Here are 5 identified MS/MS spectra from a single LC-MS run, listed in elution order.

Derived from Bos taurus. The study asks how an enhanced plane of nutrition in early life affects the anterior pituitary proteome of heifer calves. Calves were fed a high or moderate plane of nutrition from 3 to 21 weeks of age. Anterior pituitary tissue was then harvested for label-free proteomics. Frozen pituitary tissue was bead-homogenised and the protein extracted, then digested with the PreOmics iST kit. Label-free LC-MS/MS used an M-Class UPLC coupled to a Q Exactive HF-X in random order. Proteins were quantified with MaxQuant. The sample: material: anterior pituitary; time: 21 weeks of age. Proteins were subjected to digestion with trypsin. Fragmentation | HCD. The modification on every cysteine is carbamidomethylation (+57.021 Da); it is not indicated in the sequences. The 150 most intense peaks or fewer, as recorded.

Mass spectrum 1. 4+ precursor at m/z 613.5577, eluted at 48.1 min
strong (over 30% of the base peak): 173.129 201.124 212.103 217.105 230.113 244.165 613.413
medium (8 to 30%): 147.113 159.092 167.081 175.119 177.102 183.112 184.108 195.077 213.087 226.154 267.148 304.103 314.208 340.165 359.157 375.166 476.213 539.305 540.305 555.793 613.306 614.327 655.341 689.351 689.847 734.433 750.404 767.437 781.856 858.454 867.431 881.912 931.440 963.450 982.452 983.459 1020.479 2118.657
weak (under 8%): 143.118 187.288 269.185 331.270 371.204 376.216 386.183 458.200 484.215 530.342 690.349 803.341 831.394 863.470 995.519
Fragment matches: 173.129 = a2; 175.119 = y1; 183.112 = b2-H2O; 201.124 = b2; 212.103 = int GGP; 314.208 = b3; 375.166 = int PNY; 476.213 = int PNYT; 539.305 = y5; 540.305 = y5 isotope; 613.306 = precursor^4+; 750.404 = y8; 781.856 = y15^2+; 831.394 = y16^2+; 881.912 = y17^2+; 963.450 = y18^2+; 1020.479 = y19^2+
Possible peptides:
- SLLPNYTVEGERPEDGGPGGLHR as its M+1 isotope | high

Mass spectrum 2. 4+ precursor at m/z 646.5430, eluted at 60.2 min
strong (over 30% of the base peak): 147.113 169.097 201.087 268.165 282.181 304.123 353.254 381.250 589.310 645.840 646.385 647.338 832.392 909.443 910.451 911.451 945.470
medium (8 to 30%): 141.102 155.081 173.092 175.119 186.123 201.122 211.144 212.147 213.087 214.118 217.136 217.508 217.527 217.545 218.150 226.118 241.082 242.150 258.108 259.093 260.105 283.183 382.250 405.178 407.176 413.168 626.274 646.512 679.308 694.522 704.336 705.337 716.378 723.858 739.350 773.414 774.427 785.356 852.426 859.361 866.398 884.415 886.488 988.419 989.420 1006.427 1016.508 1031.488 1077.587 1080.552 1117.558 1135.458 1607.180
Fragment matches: 147.113 = y1; 589.310 = y5; 679.308 = y12-H2O^2+; 704.336 = y6; 705.337 = y6 isotope; 723.858 = y13^2+; 832.392 = y7; 859.361 = b8; 945.470 = y8; 988.419 = b9-H2O; 989.420 = b9-H2O isotope; 1006.427 = b9; 1016.508 = y9; 1117.558 = y10; 1135.458 = b10
Possible peptides:
- FGDVHTDSFEAEETAIQDHSAFK as its M+2 isotope | high

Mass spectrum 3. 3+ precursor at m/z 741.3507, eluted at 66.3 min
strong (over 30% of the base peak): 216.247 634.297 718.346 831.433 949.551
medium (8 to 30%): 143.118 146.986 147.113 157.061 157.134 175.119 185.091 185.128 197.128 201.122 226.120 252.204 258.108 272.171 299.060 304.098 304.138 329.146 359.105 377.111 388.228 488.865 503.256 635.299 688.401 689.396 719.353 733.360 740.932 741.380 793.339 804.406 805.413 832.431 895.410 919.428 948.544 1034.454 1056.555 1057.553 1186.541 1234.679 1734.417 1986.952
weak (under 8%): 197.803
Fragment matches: 175.119 = y1; 329.146 = int DNV; 388.228 = y3; 503.256 = y4; 634.297 = y5; 635.299 = y5 isotope; 718.346 = b6; 719.353 = b6 isotope; 733.360 = y6; 804.406 = y7; 805.413 = y7 isotope; 831.433 = b7; 832.431 = b7 isotope; 919.428 = y8; 1034.454 = y9
Possible peptides:
- VFRAEDLPQMDDAVMDNVR as its M+1 isotope | very high

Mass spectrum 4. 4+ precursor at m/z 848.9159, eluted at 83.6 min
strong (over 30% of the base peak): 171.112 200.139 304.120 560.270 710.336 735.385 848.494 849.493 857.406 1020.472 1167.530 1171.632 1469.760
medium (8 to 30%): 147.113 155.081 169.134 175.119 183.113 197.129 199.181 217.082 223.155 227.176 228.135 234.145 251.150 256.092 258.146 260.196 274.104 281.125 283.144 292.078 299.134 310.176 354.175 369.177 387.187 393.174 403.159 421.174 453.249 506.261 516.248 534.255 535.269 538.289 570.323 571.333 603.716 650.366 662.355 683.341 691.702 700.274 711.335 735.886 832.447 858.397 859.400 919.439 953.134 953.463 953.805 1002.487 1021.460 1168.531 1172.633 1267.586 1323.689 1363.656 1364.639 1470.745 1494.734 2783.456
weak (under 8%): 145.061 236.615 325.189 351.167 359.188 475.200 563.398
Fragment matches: 147.113 = y1; 171.112 = b2; 256.092 = int GSE-H2O; 258.146 = b3; 274.104 = int GSE; 310.176 = y2; 354.175 = int PGAQ; 369.177 = b4-H2O; 387.187 = b4; 421.174 = int GSEF; 506.261 = a5; 516.248 = b5-H2O; 534.255 = b5; 538.289 = y4; 700.274 = int PDKDDE; 710.336 = y6; 711.335 = y6 isotope; 857.406 = y7; 953.134 = y25^3+; 953.463 = y25^3+ isotope; 953.805 = y25^3+ 2nd isotope; 1020.472 = y8; 1167.530 = y9; 1168.531 = y9 isotope; 1363.656 = y11
Possible peptides:
- IGSEFPGAQVTIKPDKDDEPVFYFGDVEYK as its M+2 isotope | high

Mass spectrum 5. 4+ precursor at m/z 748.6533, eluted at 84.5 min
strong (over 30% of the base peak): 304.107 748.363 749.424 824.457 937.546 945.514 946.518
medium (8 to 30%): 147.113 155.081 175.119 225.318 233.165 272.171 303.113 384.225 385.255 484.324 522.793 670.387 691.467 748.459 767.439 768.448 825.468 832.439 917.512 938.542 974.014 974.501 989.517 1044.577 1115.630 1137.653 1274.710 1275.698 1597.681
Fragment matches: 155.081 = int GP; 175.119 = y1; 272.171 = y2; 384.225 = y7^2+; 385.255 = y3; 484.324 = y4; 522.793 = b10^2+; 670.387 = y6; 767.439 = y7; 768.448 = y7 isotope; 824.457 = y8; 825.468 = y8 isotope; 937.546 = y9; 938.542 = y9 isotope; 945.514 = b9; 946.518 = b9 isotope; 974.014 = y18^2+; 1044.577 = b10; 1115.630 = b11; 1137.653 = y11; 1274.710 = y12
Possible peptides:
- LGTVRPSSFVANMNEIHTVLGPGEVLPR as its M+1 isotope | high